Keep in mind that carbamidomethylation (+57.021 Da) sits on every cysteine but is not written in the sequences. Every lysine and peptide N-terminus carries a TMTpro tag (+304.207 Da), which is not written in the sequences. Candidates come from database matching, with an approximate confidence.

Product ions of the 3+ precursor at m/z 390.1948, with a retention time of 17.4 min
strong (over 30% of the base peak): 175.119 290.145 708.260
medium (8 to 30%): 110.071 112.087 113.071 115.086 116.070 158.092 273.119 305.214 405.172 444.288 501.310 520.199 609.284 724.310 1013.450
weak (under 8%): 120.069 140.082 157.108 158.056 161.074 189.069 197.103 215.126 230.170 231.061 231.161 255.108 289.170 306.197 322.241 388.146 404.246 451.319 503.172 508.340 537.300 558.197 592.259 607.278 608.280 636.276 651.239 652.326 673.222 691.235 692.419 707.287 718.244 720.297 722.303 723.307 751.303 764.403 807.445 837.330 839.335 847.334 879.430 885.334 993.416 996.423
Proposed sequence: RGMDDDR (99%)
Modifications: only the fixed ones
Molecular formula: C39[13C]7H78N14[15N]2O17S
Bond coverage: 6 of 6
Taxon: Mus musculus
Precursor neutral mass: 1167.563 Da
Order not shown by the fragments: none
Assignments: {"290.145": "y2", "175.119": "y1", "708.260": "y6", "405.172": "y3", "158.092": "y1-17", "501.310": "b2-17", "273.119": "y2-17", "520.199": "y4", "112.087": "Imm-R-17", "305.214": "intact tag", "764.403": "b4", "879.430": "b5", "651.239": "y5", "231.061": "internal DD", "161.074": "internal GM-28", "157.108": "y1-18", "231.161": "b1^2", "503.172": "y4-17", "691.235": "y6-17", "388.146": "y3-17", "189.069": "internal GM"}

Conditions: The sample was sourced from Mus musculus. Digestion protease: trypsin. The measurements were made on Orbitrap Fusion Lumos.